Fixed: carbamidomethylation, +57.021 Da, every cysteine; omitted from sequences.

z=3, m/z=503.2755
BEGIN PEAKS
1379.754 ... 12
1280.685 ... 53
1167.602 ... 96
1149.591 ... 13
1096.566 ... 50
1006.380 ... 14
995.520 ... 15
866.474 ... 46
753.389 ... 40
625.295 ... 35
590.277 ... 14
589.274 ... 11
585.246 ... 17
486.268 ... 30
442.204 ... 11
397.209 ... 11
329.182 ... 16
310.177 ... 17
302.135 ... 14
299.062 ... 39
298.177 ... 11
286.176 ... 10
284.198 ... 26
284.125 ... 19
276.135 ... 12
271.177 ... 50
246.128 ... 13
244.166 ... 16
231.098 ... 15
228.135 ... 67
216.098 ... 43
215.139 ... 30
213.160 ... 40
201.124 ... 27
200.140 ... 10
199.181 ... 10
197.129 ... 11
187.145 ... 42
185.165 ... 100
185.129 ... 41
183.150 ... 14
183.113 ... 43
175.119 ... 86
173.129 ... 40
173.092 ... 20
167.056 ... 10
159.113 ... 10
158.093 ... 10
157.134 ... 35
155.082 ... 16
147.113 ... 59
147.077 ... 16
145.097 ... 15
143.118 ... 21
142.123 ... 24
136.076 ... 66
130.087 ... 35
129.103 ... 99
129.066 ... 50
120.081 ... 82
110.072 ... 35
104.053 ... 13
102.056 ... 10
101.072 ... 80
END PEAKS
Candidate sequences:
1. GAVIATELKNNSYK (confident, 99%)
Modifications: none
Chemical formula: C66H110N18O22
Monoisotopic mass: 1506.8042 Da
Error: +0.3 ppm
Backbone bonds with an ion: 11 of 13
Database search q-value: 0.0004
Protein's organism: Mus musculus
Measured neutral mass: 1506.805 Da
Residues the ladder does not order: G1-A2
Explained peaks: 101.07 a2, 102.06 E immonium, 129.07 b2, 129.10 y1-H2O, 130.09 y1-NH3, 136.08 Y immonium, 147.08 y2-NH3++, 147.11 y1, 200.14 a3, 228.14 b3, 284.13 int. ATE-H2O, 284.20 int. AVI, 286.18 int. IAT, 302.14 int. ATE, 310.18 y2, 397.21 y3, 625.30 y5, 753.39 y6, 866.47 y7, 995.52 y8, 1096.57 y9, 1149.59 y10-H2O, 1167.60 y10, 1280.69 y11, 1379.75 y12

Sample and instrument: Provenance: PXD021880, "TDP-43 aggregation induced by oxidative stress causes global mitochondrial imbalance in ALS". The sample was obtained from Mus musculus. Proteolytic enzyme: trypsin. The spectra were recorded on Q Exactive HF. Where isotope peaks gave a fragment's charge, it was converted to its singly charged m/z.